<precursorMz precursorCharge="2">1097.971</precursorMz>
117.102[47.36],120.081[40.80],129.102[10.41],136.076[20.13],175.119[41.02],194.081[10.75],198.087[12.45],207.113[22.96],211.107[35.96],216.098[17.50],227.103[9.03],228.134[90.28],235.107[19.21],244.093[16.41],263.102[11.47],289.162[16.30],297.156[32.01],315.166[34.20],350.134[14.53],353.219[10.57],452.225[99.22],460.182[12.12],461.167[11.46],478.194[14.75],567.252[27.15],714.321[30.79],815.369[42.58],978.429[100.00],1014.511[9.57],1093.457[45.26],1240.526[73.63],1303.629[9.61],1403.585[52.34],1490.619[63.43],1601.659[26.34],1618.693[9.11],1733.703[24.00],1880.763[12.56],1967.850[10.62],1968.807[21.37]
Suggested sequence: VQSFDQSYFDYTFDYNR
ID confidence: very high, 99%
Mods: none; Molecular formula: C101H131N23O33; Calculated mass: 2193.9280 Da; Share of listed intensity explained: 87%; Residues whose order the peaks leave open: V1-Q2
Peak assignments:
117.102[47.36] = unknown,120.081[40.80] = imm F,129.102[10.41] = unknown,136.076[20.13] = imm Y,175.119[41.02] = y1+,194.081[10.75] = unknown,198.087[12.45] = internal-QS-H2O,207.113[22.96] = internal-SF-CO,211.107[35.96] = b2-NH3+,216.098[17.50] = internal-QS,227.103[9.03] = unknown,228.134[90.28] = b2+,235.107[19.21] = internal-SF,244.093[16.41] = internal-DQ,263.102[11.47] = internal-FD,289.162[16.30] = y2+,297.156[32.01] = b3-H2O+,315.166[34.20] = b3+,350.134[14.53] = internal-SFD,353.219[10.57] = unknown,452.225[99.22] = y3+,460.182[12.12] = unknown,461.167[11.46] = unknown,478.194[14.75] = internal-QSFD,567.252[27.15] = y4+,714.321[30.79] = y5+,815.369[42.58] = y6+,978.429[100.00] = y7+,1014.511[9.57] = unknown,1093.457[45.26] = y8+,1240.526[73.63] = y9+,1303.629[9.61] = unknown,1403.585[52.34] = y10+,1490.619[63.43] = y11+,1601.659[26.34] = y12-NH3+,1618.693[9.11] = y12+,1733.703[24.00] = y13+,1880.763[12.56] = y14+,1967.850[10.62] = unknown,1968.807[21.37] = unknown

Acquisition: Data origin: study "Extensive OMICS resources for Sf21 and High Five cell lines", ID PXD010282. Organisms in this study: Spodoptera frugiperda and Trichoplusia ni. Digestion protease: trypsin. Note that fragments of known charge are reported as if singly charged.